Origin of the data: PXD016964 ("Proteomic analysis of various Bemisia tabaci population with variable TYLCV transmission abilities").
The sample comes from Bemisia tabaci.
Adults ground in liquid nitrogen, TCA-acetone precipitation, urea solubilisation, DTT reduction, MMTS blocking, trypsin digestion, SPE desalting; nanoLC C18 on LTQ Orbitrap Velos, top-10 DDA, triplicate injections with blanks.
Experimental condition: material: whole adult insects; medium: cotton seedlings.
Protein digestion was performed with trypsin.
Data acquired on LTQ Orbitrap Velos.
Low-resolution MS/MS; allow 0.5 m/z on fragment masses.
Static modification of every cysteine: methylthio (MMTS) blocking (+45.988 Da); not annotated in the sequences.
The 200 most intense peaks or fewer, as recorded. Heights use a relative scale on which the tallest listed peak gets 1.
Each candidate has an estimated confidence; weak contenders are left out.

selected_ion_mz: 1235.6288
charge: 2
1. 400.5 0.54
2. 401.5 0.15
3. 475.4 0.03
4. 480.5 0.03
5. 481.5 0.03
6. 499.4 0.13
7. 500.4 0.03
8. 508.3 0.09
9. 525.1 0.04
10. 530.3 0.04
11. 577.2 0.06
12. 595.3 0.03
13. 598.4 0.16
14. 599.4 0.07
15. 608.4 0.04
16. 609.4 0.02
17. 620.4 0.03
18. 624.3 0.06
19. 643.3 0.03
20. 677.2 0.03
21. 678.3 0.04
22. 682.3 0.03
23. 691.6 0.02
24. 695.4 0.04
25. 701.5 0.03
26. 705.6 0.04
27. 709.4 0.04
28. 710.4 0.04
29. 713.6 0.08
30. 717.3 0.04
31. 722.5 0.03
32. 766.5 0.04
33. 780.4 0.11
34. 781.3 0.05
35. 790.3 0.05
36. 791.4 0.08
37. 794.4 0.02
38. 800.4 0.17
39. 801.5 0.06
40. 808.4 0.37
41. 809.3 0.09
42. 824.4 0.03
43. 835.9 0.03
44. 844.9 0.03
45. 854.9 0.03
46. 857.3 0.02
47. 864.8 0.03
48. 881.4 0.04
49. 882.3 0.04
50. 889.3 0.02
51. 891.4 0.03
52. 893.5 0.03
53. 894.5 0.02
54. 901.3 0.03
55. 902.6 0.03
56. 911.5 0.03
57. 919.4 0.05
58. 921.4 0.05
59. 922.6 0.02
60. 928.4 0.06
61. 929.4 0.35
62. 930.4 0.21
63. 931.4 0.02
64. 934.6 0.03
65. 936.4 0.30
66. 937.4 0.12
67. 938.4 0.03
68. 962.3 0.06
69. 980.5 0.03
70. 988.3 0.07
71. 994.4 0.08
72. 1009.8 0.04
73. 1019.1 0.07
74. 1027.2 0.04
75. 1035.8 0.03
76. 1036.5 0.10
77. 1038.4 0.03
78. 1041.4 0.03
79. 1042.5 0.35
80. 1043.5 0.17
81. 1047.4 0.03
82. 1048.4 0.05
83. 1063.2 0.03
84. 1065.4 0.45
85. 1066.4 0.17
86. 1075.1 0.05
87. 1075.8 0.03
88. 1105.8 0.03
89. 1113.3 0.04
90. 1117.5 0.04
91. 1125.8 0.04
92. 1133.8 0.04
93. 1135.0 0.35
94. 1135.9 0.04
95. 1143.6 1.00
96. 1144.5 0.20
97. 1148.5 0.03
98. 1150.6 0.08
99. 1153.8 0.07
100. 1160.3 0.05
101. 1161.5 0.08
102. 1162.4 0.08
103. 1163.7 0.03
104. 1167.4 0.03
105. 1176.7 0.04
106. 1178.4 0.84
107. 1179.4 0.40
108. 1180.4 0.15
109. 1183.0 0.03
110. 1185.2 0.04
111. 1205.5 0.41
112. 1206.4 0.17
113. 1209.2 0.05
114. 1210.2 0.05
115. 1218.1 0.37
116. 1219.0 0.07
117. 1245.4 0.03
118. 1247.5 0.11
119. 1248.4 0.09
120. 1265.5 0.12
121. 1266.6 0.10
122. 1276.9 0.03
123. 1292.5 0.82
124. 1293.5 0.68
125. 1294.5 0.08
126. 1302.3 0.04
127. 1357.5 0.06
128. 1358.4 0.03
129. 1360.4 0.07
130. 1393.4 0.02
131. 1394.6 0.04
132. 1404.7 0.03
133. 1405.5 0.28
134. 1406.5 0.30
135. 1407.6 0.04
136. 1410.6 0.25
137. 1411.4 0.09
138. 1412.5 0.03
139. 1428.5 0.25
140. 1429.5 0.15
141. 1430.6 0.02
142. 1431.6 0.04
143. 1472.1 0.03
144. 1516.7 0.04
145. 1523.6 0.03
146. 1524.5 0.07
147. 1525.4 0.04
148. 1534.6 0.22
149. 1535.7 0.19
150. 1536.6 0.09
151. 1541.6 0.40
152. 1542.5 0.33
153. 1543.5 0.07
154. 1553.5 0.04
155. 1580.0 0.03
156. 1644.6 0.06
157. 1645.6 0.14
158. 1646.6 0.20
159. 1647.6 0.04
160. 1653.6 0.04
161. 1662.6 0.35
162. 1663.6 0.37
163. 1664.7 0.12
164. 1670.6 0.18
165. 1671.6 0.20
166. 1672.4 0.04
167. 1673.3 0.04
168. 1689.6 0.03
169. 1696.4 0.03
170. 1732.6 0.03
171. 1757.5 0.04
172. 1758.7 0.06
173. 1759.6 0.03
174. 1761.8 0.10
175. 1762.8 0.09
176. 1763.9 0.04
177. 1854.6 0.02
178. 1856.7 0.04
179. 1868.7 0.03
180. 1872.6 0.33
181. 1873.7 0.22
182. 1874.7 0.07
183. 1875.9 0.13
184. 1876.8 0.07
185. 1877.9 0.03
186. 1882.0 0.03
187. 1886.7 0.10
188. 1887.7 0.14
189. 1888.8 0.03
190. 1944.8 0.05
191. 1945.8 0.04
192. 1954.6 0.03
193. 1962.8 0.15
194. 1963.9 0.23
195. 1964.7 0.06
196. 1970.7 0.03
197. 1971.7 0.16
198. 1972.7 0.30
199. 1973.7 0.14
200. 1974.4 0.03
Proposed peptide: ALHGESNVQEISYIESDVVPGVK (99%)
Elemental formula: C108H172N28O38 | Calculated monoisotopic mass: 2469.2387 Da | Mass error: +1.7 ppm | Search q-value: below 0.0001 | Taxon: Bemisia tabaci | Stretches of unproven order: A1-L2, H3-E5, S16-D17, V19-V22
Explained peaks: 499.4 y5; 500.4 y5 M+1; 508.3 b5; 577.2 b6-H2O; 595.3 b6; 598.4 y6; 599.4 y6 M+1; 780.4 a8; 790.3 b8-H2O; 791.4 b8-NH3; 800.4 y8; 801.5 y8 M+1; 808.4 b8; 809.3 b8 M+1; 919.4 b9-NH3; 929.4 y9; 930.4 y9 M+1; 936.4 b9; 937.4 b9 M+1; 1042.5 y10; 1043.5 y10 M+1; 1047.4 b10-H2O; 1048.4 b10-NH3; 1065.4 b10; 1066.4 b10 M+1; 1143.6 y21++; 1160.3 b11-H2O; 1161.5 b11-NH3; 1162.4 b22++; 1178.4 b11; 1179.4 b11 M+1; 1205.5 y11; 1206.4 y11 M+1; 1247.5 b12-H2O; 1265.5 b12; 1266.6 b12 M+1; 1292.5 y12; 1293.5 y12 M+1; 1405.5 y13; 1406.5 y13 M+1; 1410.6 b13-H2O; 1411.4 b13-H2O M+1; 1428.5 b13; 1429.5 b13 M+1; 1516.7 y14-H2O; 1523.6 b14-H2O; 1534.6 y14; 1535.7 y14 M+1; 1541.6 b14; 1542.5 b14 M+1; 1644.6 y15-H2O; 1645.6 y15-NH3; 1653.6 b15-NH3; 1662.6 y15; 1663.6 y15 M+1; 1670.6 b15; 1671.6 b15 M+1; 1761.8 y16; 1762.8 y16 M+1; 1872.6 b17; 1873.7 b17 M+1; 1875.9 y17; 1876.8 y17 M+1; 1944.8 y18-H2O; 1962.8 y18; 1971.7 b18